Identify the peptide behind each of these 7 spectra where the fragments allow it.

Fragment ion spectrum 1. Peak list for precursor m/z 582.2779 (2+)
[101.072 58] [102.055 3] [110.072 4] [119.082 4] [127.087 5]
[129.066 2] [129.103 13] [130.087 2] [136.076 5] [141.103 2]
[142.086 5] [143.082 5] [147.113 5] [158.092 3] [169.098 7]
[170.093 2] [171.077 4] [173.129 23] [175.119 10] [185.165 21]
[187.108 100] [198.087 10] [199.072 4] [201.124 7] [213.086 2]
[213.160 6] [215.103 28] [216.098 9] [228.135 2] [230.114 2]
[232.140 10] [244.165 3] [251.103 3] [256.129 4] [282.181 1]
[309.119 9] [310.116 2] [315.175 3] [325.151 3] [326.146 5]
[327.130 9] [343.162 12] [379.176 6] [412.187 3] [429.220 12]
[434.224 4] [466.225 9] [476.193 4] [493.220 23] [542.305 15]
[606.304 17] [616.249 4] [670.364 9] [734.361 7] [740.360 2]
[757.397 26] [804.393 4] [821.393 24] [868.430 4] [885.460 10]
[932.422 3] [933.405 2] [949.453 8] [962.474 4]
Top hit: DVQSQLNM(+15.99)GR
ID confidence: 99%
Precursor mass error: +1.0 ppm; Specificity: one end was not made by the enzyme
Explained peaks:
[101.072 58] [Imm-Q] [102.055 3] [unassigned] [110.072 4] [unassigned] [119.082 4] [unassigned] [127.087 5] [unassigned]
[129.066 2] [unassigned] [129.103 13] [unassigned] [130.087 2] [unassigned] [136.076 5] [unassigned] [141.103 2] [unassigned]
[142.086 5] [unassigned] [143.082 5] [unassigned] [147.113 5] [unassigned] [158.092 3] [y1-NH3] [169.098 7] [unassigned]
[170.093 2] [unassigned] [171.077 4] [unassigned] [173.129 23] [unassigned] [175.119 10] [y1] [185.165 21] [unassigned]
[187.108 100] [a2] [198.087 10] [int(QS-H2O)] [199.072 4] [unassigned] [201.124 7] [unassigned] [213.086 2] [unassigned]
[213.160 6] [unassigned] [215.103 28] [b2] [216.098 9] [int(QS)] [228.135 2] [int(VQ)] [230.114 2] [unassigned]
[232.140 10] [y2] [244.165 3] [unassigned] [251.103 3] [unassigned] [256.129 4] [unassigned] [282.181 1] [unassigned]
[309.119 9] [unassigned] [310.116 2] [unassigned] [315.175 3] [unassigned] [325.151 3] [b3-H2O] [326.146 5] [unassigned]
[327.130 9] [unassigned] [343.162 12] [b3] [379.176 6] [y3] [412.187 3] [b4-H2O] [429.220 12] [y4-CH4SO]
[434.224 4] [unassigned] [466.225 9] [y8-H2O++] [476.193 4] [y4-NH3] [493.220 23] [y4] [542.305 15] [y5-CH4SO]
[606.304 17] [y5] [616.249 4] [unassigned] [670.364 9] [y6-CH4SO] [734.361 7] [y6] [740.360 2] [unassigned]
[757.397 26] [y7-CH4SO] [804.393 4] [unassigned] [821.393 24] [y7] [868.430 4] [unassigned] [885.460 10] [y8-CH4SO]
[932.422 3] [b8] [933.405 2] [unassigned] [949.453 8] [y8] [962.474 4] [unassigned]

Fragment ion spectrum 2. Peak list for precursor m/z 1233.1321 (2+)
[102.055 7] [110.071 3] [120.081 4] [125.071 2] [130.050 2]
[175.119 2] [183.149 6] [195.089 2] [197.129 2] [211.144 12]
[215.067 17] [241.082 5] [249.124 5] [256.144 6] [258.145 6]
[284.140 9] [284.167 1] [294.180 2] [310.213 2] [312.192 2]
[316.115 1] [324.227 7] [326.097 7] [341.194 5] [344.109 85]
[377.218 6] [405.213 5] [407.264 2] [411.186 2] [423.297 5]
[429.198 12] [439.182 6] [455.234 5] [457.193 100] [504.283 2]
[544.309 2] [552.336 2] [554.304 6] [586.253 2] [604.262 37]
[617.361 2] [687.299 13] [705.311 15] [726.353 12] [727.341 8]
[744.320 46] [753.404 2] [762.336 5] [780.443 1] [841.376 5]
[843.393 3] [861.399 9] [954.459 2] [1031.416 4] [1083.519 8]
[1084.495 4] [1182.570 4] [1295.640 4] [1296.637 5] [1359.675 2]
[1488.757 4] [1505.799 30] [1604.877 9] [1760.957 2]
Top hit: (+27.99)-GEELFTGVVPILVELDGDVNGHK
ID confidence: 90%
Precursor mass error: +0.4 ppm
Explained peaks:
[102.055 7] [Imm-E] [110.071 3] [Imm-H] [120.081 4] [Imm-F] [125.071 2] [unassigned] [130.050 2] [unassigned]
[175.119 2] [unassigned] [183.149 6] [int(PI-CO)] [195.089 2] [int(GH)] [197.129 2] [int(VP)] [211.144 12] [int(PI)]
[215.067 17] [b2] [241.082 5] [unassigned] [249.124 5] [int(FT)] [256.144 6] [unassigned] [258.145 6] [int(TGV)]
[284.140 9] [unassigned] [284.167 1] [unassigned] [294.180 2] [unassigned] [310.213 2] [int(VPI)] [312.192 2] [unassigned]
[316.115 1] [a3] [324.227 7] [int(PIL)] [326.097 7] [b3-H2O] [341.194 5] [y3] [344.109 85] [b3]
[377.218 6] [unassigned] [405.213 5] [int(FTGV)] [407.264 2] [unassigned] [411.186 2] [unassigned] [423.297 5] [int(VPIL)]
[429.198 12] [a4] [439.182 6] [b4-H2O] [455.234 5] [y4] [457.193 100] [b4] [504.283 2] [unassigned]
[544.309 2] [unassigned] [552.336 2] [int(PILVE)] [554.304 6] [y5] [586.253 2] [b5-H2O] [604.262 37] [b5]
[617.361 2] [unassigned] [687.299 13] [b6-H2O] [705.311 15] [b6] [726.353 12] [y7] [727.341 8] [unassigned]
[744.320 46] [b7-H2O] [753.404 2] [y14++] [762.336 5] [b7] [780.443 1] [unassigned] [841.376 5] [y8]
[843.393 3] [b8-H2O] [861.399 9] [b8] [954.459 2] [y9] [1031.416 4] [unassigned] [1083.519 8] [y10]
[1084.495 4] [unassigned] [1182.570 4] [y11] [1295.640 4] [unassigned] [1296.637 5] [unassigned] [1359.675 2] [unassigned]
[1488.757 4] [y14-NH3] [1505.799 30] [y14] [1604.877 9] [y15] [1760.957 2] [y17]

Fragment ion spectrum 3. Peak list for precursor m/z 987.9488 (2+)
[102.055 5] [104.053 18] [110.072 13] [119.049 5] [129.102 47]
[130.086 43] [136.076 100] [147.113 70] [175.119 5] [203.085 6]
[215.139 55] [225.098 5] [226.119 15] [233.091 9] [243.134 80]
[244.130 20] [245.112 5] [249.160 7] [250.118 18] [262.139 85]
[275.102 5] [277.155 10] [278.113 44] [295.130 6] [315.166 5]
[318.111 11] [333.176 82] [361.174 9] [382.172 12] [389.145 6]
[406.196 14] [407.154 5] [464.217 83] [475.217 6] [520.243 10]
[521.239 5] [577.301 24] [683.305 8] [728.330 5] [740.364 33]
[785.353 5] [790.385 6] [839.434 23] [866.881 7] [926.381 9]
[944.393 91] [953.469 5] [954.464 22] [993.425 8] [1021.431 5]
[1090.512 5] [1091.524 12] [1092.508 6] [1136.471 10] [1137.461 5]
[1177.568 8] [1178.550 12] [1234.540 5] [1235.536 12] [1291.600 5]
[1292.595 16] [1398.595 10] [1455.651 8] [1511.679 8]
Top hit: LEYNYNSHN(+0.98)VYIMADK
ID confidence: 99%
Precursor mass error: +0.1 ppm
Explained peaks:
[102.055 5] [Imm-E] [104.053 18] [Imm-M] [110.072 13] [Imm-H] [119.049 5] [unassigned] [129.102 47] [y1-H2O]
[130.086 43] [y1-NH3] [136.076 100] [Imm-Y] [147.113 70] [y1] [175.119 5] [unassigned] [203.085 6] [int(MA)]
[215.139 55] [a2] [225.098 5] [int(SH)] [226.119 15] [unassigned] [233.091 9] [unassigned] [243.134 80] [b2]
[244.130 20] [y2-H2O] [245.112 5] [y2-NH3] [249.160 7] [int(YI-CO)] [250.118 18] [int(YN-CO)] [262.139 85] [y2]
[275.102 5] [unassigned] [277.155 10] [int(YI)] [278.113 44] [int(YN)] [295.130 6] [unassigned] [315.166 5] [y3-H2O]
[318.111 11] [int(MAD)] [333.176 82] [y3] [361.174 9] [unassigned] [382.172 12] [unassigned] [389.145 6] [int(EYN-H2O)]
[406.196 14] [b3] [407.154 5] [int(EYN)] [464.217 83] [y4] [475.217 6] [unassigned] [520.243 10] [b4]
[521.239 5] [unassigned] [577.301 24] [y5] [683.305 8] [b5] [728.330 5] [y12++] [740.364 33] [y6]
[785.353 5] [y13++] [790.385 6] [unassigned] [839.434 23] [y7] [866.881 7] [y14++] [926.381 9] [unassigned]
[944.393 91] [unassigned] [953.469 5] [unassigned] [954.464 22] [y8] [993.425 8] [unassigned] [1021.431 5] [b8]
[1090.512 5] [unassigned] [1091.524 12] [y9] [1092.508 6] [unassigned] [1136.471 10] [b9] [1137.461 5] [unassigned]
[1177.568 8] [unassigned] [1178.550 12] [y10] [1234.540 5] [unassigned] [1235.536 12] [b10] [1291.600 5] [unassigned]
[1292.595 16] [y11] [1398.595 10] [b11] [1455.651 8] [y12] [1511.679 8] [b12]

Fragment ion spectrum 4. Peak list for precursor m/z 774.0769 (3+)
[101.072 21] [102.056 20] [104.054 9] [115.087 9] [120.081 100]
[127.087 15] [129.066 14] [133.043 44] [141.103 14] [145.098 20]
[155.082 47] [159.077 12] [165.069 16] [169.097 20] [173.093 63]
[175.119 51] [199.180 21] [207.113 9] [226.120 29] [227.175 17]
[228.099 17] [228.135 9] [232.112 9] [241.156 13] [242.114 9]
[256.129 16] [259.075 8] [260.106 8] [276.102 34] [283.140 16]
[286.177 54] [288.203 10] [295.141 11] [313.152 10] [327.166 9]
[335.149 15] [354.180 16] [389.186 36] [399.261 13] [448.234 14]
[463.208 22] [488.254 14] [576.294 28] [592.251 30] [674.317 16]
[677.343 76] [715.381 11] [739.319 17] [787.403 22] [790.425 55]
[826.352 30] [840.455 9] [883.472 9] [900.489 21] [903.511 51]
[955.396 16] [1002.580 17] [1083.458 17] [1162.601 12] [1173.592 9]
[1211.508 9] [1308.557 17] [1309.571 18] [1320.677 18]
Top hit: TAILGGAMSVVSAC(+57.02)VLLTQC(+57.02)LR
ID confidence: 99%
Precursor mass error: -1.0 ppm; Specificity: one end was not made by the enzyme
Explained peaks:
[101.072 21] [Imm-Q] [102.056 20] [unassigned] [104.054 9] [Imm-M] [115.087 9] [unassigned] [120.081 100] [unassigned]
[127.087 15] [unassigned] [129.066 14] [unassigned] [133.043 44] [Imm-C(cam)] [141.103 14] [unassigned] [145.098 20] [a2]
[155.082 47] [b2-H2O] [159.077 12] [unassigned] [165.069 16] [unassigned] [169.097 20] [unassigned] [173.093 63] [b2]
[175.119 51] [y1] [199.180 21] [unassigned] [207.113 9] [unassigned] [226.120 29] [unassigned] [227.175 17] [unassigned]
[228.099 17] [unassigned] [228.135 9] [int(LGG)] [232.112 9] [unassigned] [241.156 13] [unassigned] [242.114 9] [unassigned]
[256.129 16] [unassigned] [259.075 8] [unassigned] [260.106 8] [int(GAM)] [276.102 34] [unassigned] [283.140 16] [unassigned]
[286.177 54] [b3] [288.203 10] [y2] [295.141 11] [unassigned] [313.152 10] [unassigned] [327.166 9] [unassigned]
[335.149 15] [unassigned] [354.180 16] [unassigned] [389.186 36] [int(AMSV)] [399.261 13] [b4] [448.234 14] [y3]
[463.208 22] [unassigned] [488.254 14] [unassigned] [576.294 28] [y4] [592.251 30] [unassigned] [674.317 16] [unassigned]
[677.343 76] [y5] [715.381 11] [b8] [739.319 17] [unassigned] [787.403 22] [unassigned] [790.425 55] [y6]
[826.352 30] [unassigned] [840.455 9] [unassigned] [883.472 9] [b10-H2O] [900.489 21] [unassigned] [903.511 51] [y7]
[955.396 16] [unassigned] [1002.580 17] [y8] [1083.458 17] [unassigned] [1162.601 12] [y9] [1173.592 9] [unassigned]
[1211.508 9] [unassigned] [1308.557 17] [unassigned] [1309.571 18] [unassigned] [1320.677 18] [y11]

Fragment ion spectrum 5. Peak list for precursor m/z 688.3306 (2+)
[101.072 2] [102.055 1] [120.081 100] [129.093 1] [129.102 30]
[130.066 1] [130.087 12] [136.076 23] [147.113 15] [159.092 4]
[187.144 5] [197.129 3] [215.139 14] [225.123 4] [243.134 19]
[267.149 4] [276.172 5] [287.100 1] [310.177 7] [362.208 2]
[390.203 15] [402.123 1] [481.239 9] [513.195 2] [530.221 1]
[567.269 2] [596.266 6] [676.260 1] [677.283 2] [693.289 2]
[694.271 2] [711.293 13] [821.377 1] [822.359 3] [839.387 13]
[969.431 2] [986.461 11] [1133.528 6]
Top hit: (+27.99)-TIFFKDDGNYK
ID confidence: 85%
Precursor mass error: +0.8 ppm
Explained peaks:
[101.072 2] [unassigned] [102.055 1] [a1] [120.081 100] [Imm-F] [129.093 1] [unassigned] [129.102 30] [y1-H2O]
[130.066 1] [unassigned] [130.087 12] [y1-NH3] [136.076 23] [Imm-Y] [147.113 15] [y1] [159.092 4] [unassigned]
[187.144 5] [unassigned] [197.129 3] [unassigned] [215.139 14] [a2] [225.123 4] [b2-H2O] [243.134 19] [b2]
[267.149 4] [unassigned] [276.172 5] [int(FK)] [287.100 1] [int(DGN)] [310.177 7] [y2] [362.208 2] [a3]
[390.203 15] [b3] [402.123 1] [int(DDGN)] [481.239 9] [y4] [513.195 2] [unassigned] [530.221 1] [unassigned]
[567.269 2] [y9++] [596.266 6] [y5] [676.260 1] [unassigned] [677.283 2] [unassigned] [693.289 2] [y6-H2O]
[694.271 2] [y6-NH3] [711.293 13] [y6] [821.377 1] [y7-H2O] [822.359 3] [y7-NH3] [839.387 13] [y7]
[969.431 2] [y8-NH3] [986.461 11] [y8] [1133.528 6] [y9]

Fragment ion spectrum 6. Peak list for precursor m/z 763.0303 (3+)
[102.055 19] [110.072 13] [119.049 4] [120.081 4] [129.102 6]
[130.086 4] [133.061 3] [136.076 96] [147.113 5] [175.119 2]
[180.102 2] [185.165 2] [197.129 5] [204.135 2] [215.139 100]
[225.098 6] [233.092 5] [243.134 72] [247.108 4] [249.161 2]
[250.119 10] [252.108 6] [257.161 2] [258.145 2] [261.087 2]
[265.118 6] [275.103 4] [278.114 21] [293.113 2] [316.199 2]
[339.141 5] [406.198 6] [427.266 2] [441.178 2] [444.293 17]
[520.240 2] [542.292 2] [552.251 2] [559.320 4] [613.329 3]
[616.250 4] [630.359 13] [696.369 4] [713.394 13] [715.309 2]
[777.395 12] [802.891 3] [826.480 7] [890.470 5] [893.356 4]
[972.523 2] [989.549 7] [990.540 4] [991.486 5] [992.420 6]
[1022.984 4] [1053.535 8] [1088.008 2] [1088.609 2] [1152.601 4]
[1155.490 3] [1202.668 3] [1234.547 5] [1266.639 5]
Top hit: LEYNYNSHNVYIMADK(+57.02)QK
ID confidence: 60%
Alternative assignments: LEYNYNSHNVYIM(+57.02)ADKQK - 15%
Explained peaks (top candidate):
[102.055 19] [Imm-E] [110.072 13] [Imm-H] [119.049 4] [unassigned] [120.081 4] [unassigned] [129.102 6] [y1-H2O]
[130.086 4] [y1-NH3] [133.061 3] [unassigned] [136.076 96] [Imm-Y] [147.113 5] [y1] [175.119 2] [unassigned]
[180.102 2] [unassigned] [185.165 2] [unassigned] [197.129 5] [unassigned] [204.135 2] [unassigned] [215.139 100] [a2]
[225.098 6] [int(SH)] [233.092 5] [unassigned] [243.134 72] [b2] [247.108 4] [unassigned] [249.161 2] [unassigned]
[250.119 10] [int(YN-CO)] [252.108 6] [int(HN)] [257.161 2] [y2-H2O] [258.145 2] [y2-NH3] [261.087 2] [unassigned]
[265.118 6] [int(EY-CO)] [275.103 4] [int(EY-H2O)] [278.114 21] [int(YN)] [293.113 2] [int(EY)] [316.199 2] [unassigned]
[339.141 5] [int(NSH)] [406.198 6] [b3] [427.266 2] [unassigned] [441.178 2] [int(YNY)] [444.293 17] [unassigned]
[520.240 2] [b4] [542.292 2] [unassigned] [552.251 2] [unassigned] [559.320 4] [unassigned] [613.329 3] [unassigned]
[616.250 4] [unassigned] [630.359 13] [unassigned] [696.369 4] [unassigned] [713.394 13] [unassigned] [715.309 2] [unassigned]
[777.395 12] [y6] [802.891 3] [y13++] [826.480 7] [unassigned] [890.470 5] [y7] [893.356 4] [unassigned]
[972.523 2] [unassigned] [989.549 7] [unassigned] [990.540 4] [unassigned] [991.486 5] [unassigned] [992.420 6] [unassigned]
[1022.984 4] [y16++] [1053.535 8] [y8] [1088.008 2] [unassigned] [1088.609 2] [unassigned] [1152.601 4] [y9]
[1155.490 3] [unassigned] [1202.668 3] [unassigned] [1234.547 5] [b10] [1266.639 5] [y10]

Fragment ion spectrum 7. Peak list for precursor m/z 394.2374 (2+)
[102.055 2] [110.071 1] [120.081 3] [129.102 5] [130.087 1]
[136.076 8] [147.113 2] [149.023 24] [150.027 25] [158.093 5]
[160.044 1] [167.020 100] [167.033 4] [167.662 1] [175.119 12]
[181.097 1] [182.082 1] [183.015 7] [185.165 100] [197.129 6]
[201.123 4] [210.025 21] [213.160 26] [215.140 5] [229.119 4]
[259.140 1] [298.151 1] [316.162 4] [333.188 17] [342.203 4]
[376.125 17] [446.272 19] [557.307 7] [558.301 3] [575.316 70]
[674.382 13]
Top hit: LVQ(+0.98)IASR
ID confidence: 99%
Precursor mass error: +0.4 ppm
Explained peaks:
[102.055 2] [unassigned] [110.071 1] [unassigned] [120.081 3] [unassigned] [129.102 5] [unassigned] [130.087 1] [unassigned]
[136.076 8] [unassigned] [147.113 2] [unassigned] [149.023 24] [unassigned] [150.027 25] [unassigned] [158.093 5] [y1-NH3]
[160.044 1] [unassigned] [167.020 100] [unassigned] [167.033 4] [unassigned] [167.662 1] [unassigned] [175.119 12] [y1]
[181.097 1] [unassigned] [182.082 1] [unassigned] [183.015 7] [unassigned] [185.165 100] [a2] [197.129 6] [unassigned]
[201.123 4] [int(VQ(+0.98)-CO)] [210.025 21] [unassigned] [213.160 26] [b2] [215.140 5] [unassigned] [229.119 4] [int(VQ(+0.98))]
[259.140 1] [unassigned] [298.151 1] [unassigned] [316.162 4] [y3-NH3] [333.188 17] [y3] [342.203 4] [b3]
[376.125 17] [unassigned] [446.272 19] [y4] [557.307 7] [y5-H2O] [558.301 3] [unassigned] [575.316 70] [y5]
[674.382 13] [y6]

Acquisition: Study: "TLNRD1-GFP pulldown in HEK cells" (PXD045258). Derived from Homo sapiens. Recorded for this sample: strain: HEK293T; material: cell lysate; genotype: transient expression of GFP-TLNRD1; treatment: GFP-TLNRD1 bait; medium: DMEM with 10% fetal bovine serum; extract: GFP-Trap pulldown. Peptides were generated by digestion with trypsin. Acquisition: HCD on Orbitrap Fusion Lumos.